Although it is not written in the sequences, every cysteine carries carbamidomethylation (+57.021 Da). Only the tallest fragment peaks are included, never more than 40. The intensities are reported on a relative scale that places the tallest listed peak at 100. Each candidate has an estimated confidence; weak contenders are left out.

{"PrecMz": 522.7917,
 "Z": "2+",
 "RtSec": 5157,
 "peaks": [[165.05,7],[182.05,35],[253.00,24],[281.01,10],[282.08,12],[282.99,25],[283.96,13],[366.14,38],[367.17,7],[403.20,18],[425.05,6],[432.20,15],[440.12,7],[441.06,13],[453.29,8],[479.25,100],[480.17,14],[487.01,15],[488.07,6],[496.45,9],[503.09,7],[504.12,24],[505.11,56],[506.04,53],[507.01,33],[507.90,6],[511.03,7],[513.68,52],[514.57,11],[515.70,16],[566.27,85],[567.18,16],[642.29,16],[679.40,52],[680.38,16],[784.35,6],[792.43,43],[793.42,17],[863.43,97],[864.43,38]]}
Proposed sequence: FIAAYLLAY
Confidence: 99%
Theoretical neutral mass: 1043.5692 Da | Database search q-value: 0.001 | Termini: one end was not made by the enzyme
Fragment annotation:
165.05 → y1-NH3
182.05 → y1
253.00 → y2
366.14 → y3
367.17 → y3 isotope
403.20 → b4
479.25 → y4
480.17 → y4 isotope
513.68 → precursor-H2O 2+
566.27 → b5
567.18 → b5 isotope
642.29 → y5
679.40 → b6
680.38 → b6 isotope
784.35 → y7
792.43 → b7
793.42 → b7 isotope
863.43 → b8
864.43 → b8 isotope

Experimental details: Proteins were proteolysed with trypsin. Precursor fragmentation: CID. Fragment tolerance: 0.5 m/z.